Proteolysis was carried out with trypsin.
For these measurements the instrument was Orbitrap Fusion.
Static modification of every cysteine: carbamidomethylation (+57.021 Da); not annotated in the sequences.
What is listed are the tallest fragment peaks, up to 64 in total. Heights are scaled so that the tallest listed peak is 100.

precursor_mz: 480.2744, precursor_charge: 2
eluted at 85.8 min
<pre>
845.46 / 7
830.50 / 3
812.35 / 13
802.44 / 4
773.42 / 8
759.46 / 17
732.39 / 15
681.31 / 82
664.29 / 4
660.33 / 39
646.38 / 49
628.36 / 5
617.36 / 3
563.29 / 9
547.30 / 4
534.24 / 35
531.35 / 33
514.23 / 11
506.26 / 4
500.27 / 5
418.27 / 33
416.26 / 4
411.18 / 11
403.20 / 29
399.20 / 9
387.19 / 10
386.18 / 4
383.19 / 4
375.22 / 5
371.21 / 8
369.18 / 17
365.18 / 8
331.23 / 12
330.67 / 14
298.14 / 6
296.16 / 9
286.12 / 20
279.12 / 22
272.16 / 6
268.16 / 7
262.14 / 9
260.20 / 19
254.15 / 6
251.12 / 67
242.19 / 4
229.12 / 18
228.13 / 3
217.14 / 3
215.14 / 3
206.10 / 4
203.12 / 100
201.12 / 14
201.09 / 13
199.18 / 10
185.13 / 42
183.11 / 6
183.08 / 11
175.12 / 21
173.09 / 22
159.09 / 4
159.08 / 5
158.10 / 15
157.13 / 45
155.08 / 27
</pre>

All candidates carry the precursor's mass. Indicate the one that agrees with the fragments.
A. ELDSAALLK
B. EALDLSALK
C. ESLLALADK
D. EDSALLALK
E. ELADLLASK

Select B (EALDLSALK). Series b and y, matched ions: 2 for A, 8 for B, 2 for C, 3 for D and 4 for E.

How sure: almost certain, 99%
Fragment assignments: 260.20 y_2, 331.23 y_3, 418.27 y_4, 531.35 y_5, 646.38 y_6, 759.46 y_7, 830.50 y_8, 201.09 b_2, 242.19 y_2-H2O, 201.12 y_4-NH3++, 628.36 y_6-H2O, 183.08 b_2-H2O, 296.16 b_3-H2O, 411.18 b_4-H2O, 173.09 a_2, 254.15 int(LSA-H2O), 272.16 int(LSA), 387.19 int(DLSA)
Apparently also in the isolation window: FMFMGNGR (2+, m/z 480.21): 175.12 y_1, 279.12 b_2, 403.20 y_4, 534.24 y_5, 681.31 y_6, 812.35 y_7